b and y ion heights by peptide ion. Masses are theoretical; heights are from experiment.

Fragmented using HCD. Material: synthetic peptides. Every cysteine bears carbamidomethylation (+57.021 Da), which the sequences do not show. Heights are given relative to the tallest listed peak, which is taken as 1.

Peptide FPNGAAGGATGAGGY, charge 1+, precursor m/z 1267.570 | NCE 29
<peaks>
{245.128, 0.26} b2
{296.124, 0.26} y3
{359.171, 0.20} b3
{416.193, 0.27} b4
{424.183, 0.32} y5
{487.230, 0.74} b5
{525.230, 0.97} y6
{558.267, 1.00} b6
{615.289, 0.44} b7
{653.289, 0.32} y8
{672.310, 0.36} b8
{710.310, 0.59} y9
{743.347, 0.96} b9
{781.348, 0.75} y10
{844.395, 0.65} b10
{852.385, 0.18} y11
{901.416, 0.28} b11
{909.406, 0.46} y12
{972.453, 0.60} b12
{1029.475, 0.19} b13
{1086.496, 0.41} b14
{1120.502, 0.82} y14
</peaks>

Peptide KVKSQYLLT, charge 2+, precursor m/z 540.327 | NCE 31
<peaks>
{120.066, 0.25} y1
{228.171, 0.06} b2
{233.150, 0.33} y2
{356.266, 0.06} b3
{367.713, 0.10} b6^2
{424.255, 0.31} b7^2
{480.797, 0.08} b8^2
{571.356, 0.10} b5
{734.420, 0.26} b6
{847.504, 1.00} b7
{960.588, 0.11} b8
</peaks>

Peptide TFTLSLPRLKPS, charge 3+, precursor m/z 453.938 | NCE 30
<peaks>
{106.050, 0.03} y1
{203.103, 0.93} y2
{249.123, 0.38} b2
{331.198, 0.03} y3
{349.221, 0.08} y6^2
{350.171, 0.04} b3
{405.763, 0.09} y7^2
{449.279, 0.36} y8^2
{505.821, 0.48} y9^2
{556.345, 1.00} y10^2
{579.356, 0.04} b10^2
{629.880, 0.08} y11^2
{697.436, 0.59} y6
{810.520, 0.12} y7
{897.552, 0.82} y8
{1010.636, 0.06} y9
</peaks>

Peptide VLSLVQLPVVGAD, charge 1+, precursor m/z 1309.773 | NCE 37
<peaks>
{134.045, 0.04} y1
{205.082, 0.17} y2
{213.160, 0.56} b2
{262.103, 0.12} y3
{300.192, 1.00} b3
{361.172, 0.24} y4
{413.276, 0.45} b4
{512.344, 0.17} b5
{557.293, 0.22} y6
{640.403, 0.09} b6
{670.377, 0.03} y7
{753.487, 0.04} b7
</peaks>

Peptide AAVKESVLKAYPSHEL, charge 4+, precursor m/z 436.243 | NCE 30
<peaks>
{132.102, 0.14} y1
{143.081, 0.42} b2
{242.150, 0.03} b3
{250.147, 0.01} b5^2
{261.145, 0.06} y2
{291.648, 0.26} y5^2
{343.198, 0.02} b7^2
{373.179, 0.06} y6^2
{398.203, 0.33} y3
{472.745, 0.16} y8^2
{485.235, 0.23} y4
{494.609, 0.01} b14^3
{499.306, 0.13} b10^2
{500.940, 0.20} y13^3
{529.287, 0.14} y9^2
{533.963, 0.19} y14^3
{557.642, 0.24} y15^3
{578.822, 0.03} y10^2
{580.837, 0.04} b11^2
{582.288, 1.00} y5
{586.320, 0.19} b6
{622.338, 0.12} y11^2
{629.364, 0.04} b12^2
{672.880, 0.02} b13^2
{685.388, 0.09} b7
{686.859, 0.25} y12^2
{745.352, 0.23} y6
{750.906, 0.26} y13^2
{798.472, 0.05} b8
{816.389, 0.26} y7
{944.484, 0.10} y8
{1057.568, 0.03} y9
{1243.668, 0.01} y11
</peaks>

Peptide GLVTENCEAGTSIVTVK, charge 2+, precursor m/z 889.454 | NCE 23
<peaks>
{147.113, 0.28} y1
{171.113, 0.11} b2
{246.181, 0.17} y2
{270.181, 0.28} b3
{347.229, 0.83} y3
{371.229, 0.28} b4
{446.297, 0.44} y4
{500.271, 0.22} b5
{559.381, 0.11} y5
{614.314, 0.11} b6
{639.822, 0.11} y12^2
{646.413, 0.28} y6
{704.343, 0.06} y13^2
{747.461, 0.17} y7
{754.867, 1.00} y14^2
{774.345, 0.17} b7
{804.483, 0.56} y8
{875.520, 0.56} y9
{903.388, 0.11} b8
{974.425, 0.17} b9
{1004.562, 0.39} y10
{1132.494, 0.06} b11
{1164.593, 0.33} y11
{1278.636, 0.56} y12
{1332.610, 0.06} b13
{1407.678, 0.22} y13
{1431.678, 0.17} b14
{1508.726, 0.22} y14
</peaks>